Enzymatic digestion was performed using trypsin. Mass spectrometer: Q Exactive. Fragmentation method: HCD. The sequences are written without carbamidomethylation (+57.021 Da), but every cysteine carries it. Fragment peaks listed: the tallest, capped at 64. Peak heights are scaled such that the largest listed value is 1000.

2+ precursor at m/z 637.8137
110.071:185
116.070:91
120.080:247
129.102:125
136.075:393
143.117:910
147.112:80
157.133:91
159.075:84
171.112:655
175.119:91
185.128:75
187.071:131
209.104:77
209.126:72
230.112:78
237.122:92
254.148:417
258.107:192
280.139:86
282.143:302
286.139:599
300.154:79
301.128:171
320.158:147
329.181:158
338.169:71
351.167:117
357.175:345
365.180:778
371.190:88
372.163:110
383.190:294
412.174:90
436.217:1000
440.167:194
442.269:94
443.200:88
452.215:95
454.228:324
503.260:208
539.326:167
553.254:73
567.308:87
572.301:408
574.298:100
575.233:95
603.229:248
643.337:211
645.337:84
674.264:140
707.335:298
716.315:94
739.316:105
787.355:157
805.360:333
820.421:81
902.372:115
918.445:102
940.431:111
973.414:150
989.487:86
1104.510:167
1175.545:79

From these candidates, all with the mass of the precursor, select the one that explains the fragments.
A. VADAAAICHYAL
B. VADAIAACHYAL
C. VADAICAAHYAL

The answer is VADAICAAHYAL, option C. The b and y ion matches total 8 for A, 9 for B and 11 for C.

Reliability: 99%
Fragment assignments: 110.071 = immonium H | 136.075 = immonium Y | 143.117 = a2 | 171.112 = b2 | 185.128 = y2-H2O | 258.107 = internal ADA | 280.139 = internal AAH | 286.139 = b3 | 300.154 = internal DAI | 329.181 = a4 | 357.175 = b4 | 371.190 = internal ADAI | 372.163 = internal AHY | 440.167 = internal CAAH | 443.200 = internal AAHY | 503.260 = y4 | 574.298 = y5 | 645.337 = y6 | 805.360 = y7 | 918.445 = y8 | 989.487 = y9 | 1104.510 = y10 | 1175.545 = y11